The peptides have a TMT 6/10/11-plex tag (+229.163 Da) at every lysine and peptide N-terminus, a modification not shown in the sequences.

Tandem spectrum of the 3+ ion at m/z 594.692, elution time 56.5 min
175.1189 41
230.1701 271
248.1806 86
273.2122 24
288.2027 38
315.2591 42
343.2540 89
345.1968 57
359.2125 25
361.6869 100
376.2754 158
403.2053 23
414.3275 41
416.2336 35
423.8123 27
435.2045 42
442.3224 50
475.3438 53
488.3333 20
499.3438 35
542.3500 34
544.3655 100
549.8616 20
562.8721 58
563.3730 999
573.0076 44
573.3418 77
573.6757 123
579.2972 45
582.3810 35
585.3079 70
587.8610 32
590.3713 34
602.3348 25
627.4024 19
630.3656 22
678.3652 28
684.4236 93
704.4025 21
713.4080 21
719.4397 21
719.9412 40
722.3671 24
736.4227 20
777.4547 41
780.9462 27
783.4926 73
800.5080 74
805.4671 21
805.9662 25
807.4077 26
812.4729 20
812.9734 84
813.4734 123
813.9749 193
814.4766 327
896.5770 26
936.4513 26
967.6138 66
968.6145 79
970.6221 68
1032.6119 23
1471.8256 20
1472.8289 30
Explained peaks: 230.17 [cleaved tag] | 345.20 [b1] | 376.28 [y1] | 416.23 [b2] | 423.81 [y3²⁺] | 488.33 [y4²⁺] | 579.30 [b3] | 678.37 [b4] | 719.44 [y8²⁺] | 807.41 [b5] | 936.45 [b6]
Best candidate: DAYVEELKK, 90%
Elemental formula: C73[13C]12H139N14[15N]3O23; Share of listed intensity explained: 15%; Backbone bonds with an ion: 7 of 8; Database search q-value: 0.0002; Source protein: Large ribosomal subunit protein mL46 (mRpL46, Q9W086); Residues: 105-113; Precursor neutral mass: 1781.054 Da; Residues the ladder does not order: L7-K8

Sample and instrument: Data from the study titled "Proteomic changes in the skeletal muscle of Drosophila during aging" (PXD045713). Organism: Drosophila melanogaster. Recorded for this sample: run type: fraction series; strain: w1118; material: thorax (skeletal muscle), male; mixed conditions: age 1 week and 8 weeks; fraction: 12. Proteins were subjected to digestion with trypsin. Run on Orbitrap Fusion, fragmented with HCD.